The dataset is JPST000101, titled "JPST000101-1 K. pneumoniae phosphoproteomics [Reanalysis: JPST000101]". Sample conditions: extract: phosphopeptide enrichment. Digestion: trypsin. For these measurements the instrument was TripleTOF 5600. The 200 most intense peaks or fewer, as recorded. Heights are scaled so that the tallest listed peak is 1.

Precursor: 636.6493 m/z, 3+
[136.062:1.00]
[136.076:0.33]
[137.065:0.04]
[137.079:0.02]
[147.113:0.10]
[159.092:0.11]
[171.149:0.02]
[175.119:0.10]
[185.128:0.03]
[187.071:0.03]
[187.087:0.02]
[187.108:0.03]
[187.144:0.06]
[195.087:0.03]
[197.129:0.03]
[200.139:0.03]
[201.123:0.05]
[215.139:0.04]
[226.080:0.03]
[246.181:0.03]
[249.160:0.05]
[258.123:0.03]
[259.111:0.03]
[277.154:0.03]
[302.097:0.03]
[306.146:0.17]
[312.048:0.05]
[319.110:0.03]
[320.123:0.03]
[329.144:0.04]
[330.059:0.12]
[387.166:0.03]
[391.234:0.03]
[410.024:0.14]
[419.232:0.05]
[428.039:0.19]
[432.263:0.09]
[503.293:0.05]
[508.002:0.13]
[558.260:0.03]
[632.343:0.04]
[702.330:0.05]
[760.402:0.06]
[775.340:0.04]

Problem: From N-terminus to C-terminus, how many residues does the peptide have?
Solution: It has 17 residues.

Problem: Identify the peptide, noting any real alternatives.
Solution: AAYLIDDASDIQEAWVK, probability 0.99

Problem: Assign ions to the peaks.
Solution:
imm(Y): 136.08
imm(Y)+i: 137.08
y1: 147.11
imm(W): 159.09
y2: 246.18
b3: 306.15
internal QEA: 329.14
internal EAW: 387.17
a4: 391.23
b4: 419.23
y3: 432.26
y4: 503.29
y5: 632.34
y6: 760.40

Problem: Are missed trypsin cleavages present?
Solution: It has none.

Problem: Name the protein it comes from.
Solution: 4-hydroxy-3-methylbut-2-enyl diphosphate reductase (ispH, A6T4G3), residues 241 to 257.

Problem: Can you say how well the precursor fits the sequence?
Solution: That is an error of -2.7 ppm, since the calculated m/z is 636.6510.

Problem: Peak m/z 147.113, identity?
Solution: For m/z 147.113, the assignment is y1: the last residue (K), charge 1+.